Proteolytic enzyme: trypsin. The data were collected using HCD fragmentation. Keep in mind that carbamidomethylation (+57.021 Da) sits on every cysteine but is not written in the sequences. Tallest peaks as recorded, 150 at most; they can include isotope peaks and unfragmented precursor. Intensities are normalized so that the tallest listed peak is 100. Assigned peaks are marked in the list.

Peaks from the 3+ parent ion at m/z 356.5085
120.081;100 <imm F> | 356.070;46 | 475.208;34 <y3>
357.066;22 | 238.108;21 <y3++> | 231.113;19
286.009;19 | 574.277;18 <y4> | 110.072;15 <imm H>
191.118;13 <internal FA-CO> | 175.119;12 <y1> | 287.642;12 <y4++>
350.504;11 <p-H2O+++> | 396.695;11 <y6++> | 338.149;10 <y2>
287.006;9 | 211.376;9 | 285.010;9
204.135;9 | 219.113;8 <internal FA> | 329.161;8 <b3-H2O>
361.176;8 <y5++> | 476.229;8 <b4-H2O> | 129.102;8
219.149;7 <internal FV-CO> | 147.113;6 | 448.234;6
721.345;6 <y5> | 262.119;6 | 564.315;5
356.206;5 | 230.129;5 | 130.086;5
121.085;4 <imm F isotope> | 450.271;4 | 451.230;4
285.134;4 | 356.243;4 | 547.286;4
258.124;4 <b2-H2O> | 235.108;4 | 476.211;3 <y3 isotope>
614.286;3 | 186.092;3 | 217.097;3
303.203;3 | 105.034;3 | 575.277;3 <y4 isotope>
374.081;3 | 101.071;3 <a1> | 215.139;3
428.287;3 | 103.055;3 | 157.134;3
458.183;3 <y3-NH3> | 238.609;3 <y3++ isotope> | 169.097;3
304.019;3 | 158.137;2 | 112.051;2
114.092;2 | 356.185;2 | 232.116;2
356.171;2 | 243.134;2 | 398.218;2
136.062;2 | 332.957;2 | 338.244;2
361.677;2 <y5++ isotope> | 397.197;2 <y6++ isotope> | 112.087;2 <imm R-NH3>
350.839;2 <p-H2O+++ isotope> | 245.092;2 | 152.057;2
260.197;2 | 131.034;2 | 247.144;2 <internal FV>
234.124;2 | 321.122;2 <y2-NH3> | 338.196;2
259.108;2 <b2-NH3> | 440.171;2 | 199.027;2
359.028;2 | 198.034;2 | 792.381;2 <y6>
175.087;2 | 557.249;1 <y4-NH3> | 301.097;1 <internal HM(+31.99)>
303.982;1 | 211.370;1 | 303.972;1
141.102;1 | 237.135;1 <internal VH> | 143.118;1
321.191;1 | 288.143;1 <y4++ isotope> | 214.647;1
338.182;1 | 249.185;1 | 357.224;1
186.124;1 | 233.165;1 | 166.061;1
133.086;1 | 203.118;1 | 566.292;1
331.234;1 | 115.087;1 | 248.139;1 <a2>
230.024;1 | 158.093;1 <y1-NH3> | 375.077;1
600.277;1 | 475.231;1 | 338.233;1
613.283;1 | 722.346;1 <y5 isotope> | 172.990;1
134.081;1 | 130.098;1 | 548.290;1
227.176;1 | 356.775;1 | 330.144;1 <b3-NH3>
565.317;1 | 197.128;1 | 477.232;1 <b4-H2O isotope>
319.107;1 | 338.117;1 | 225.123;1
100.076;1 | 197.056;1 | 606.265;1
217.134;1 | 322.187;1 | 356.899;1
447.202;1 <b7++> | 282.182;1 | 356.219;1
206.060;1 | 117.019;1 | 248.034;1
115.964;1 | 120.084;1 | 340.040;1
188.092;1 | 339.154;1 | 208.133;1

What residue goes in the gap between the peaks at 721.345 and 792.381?
Spacing 71.036 -> alanine (A), residue mass 71.037.

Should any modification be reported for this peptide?
Yes; dioxidation on M7.

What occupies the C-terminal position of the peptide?
Arginine, symbol R.

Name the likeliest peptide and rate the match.
QFAFVHM(+31.99)R
Confidence: 0.90

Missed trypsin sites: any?
Zero missed sites.

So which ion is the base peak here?
That's imm F at m/z 120.081, in other words the immonium ion of phenylalanine.

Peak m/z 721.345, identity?
m/z: 721.345 | Ion: y5 | Description: the last 5 residues (FVHMR), charge 1+

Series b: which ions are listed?
b7.